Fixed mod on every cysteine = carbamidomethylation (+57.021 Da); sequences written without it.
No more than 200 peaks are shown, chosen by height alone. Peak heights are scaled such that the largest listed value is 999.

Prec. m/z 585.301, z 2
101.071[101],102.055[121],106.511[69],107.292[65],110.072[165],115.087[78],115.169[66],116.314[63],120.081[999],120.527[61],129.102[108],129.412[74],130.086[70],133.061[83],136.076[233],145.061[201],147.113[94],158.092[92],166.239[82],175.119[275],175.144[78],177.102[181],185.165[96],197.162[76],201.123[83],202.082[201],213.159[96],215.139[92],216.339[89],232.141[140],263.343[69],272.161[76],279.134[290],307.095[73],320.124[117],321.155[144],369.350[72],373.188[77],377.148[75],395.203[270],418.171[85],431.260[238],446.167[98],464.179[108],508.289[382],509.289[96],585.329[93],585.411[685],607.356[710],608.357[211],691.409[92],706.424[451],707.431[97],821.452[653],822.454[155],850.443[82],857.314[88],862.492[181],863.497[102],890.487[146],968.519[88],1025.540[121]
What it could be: {"SGGFDVVLYGR": "firm"}
Modified residues: none
Elemental formula: C53H80N14O16
Theoretical neutral mass: 1168.5877 Da
Explained intensity: 57%
Backbone bonds with an ion: 9 of 10
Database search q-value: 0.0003
Protein match: Conserved protein (Rv3237c, O05882)
Residues: 32-42
Protein's organism: Mycobacterium tuberculosis
Residues whose order the peaks leave open: S1-G2
Peaks accounted for: 120.081 [immonium F], 136.076 [immonium Y], 145.061 [b2], 158.092 [y1-NH3], 175.119 [y1], 185.165 [internal-VL-CO], 202.082 [b3], 213.159 [internal-VL], 232.141 [y2], 320.124 [internal-GFD], 377.148 [internal-GGFD], 395.203 [y3], 446.167 [b5-H2O], 464.179 [b5], 508.289 [y4], 509.289 [y4 M+1], 607.356 [y5], 608.357 [y5 M+1], 706.424 [y6], 707.431 [y6 M+1], 821.452 [y7], 822.454 [y7 M+1], 968.519 [y8], 1025.540 [y9]

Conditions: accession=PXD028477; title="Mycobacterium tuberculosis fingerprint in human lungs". The study's record names Homo sapiens and Mycobacterium tuberculosis H37Rv. Conditions of this sample: material: exhaled breath condensate; extract: total protein, trypsin digest. Digestion enzyme: trypsin. Analysis was carried out on Q Exactive HF-X.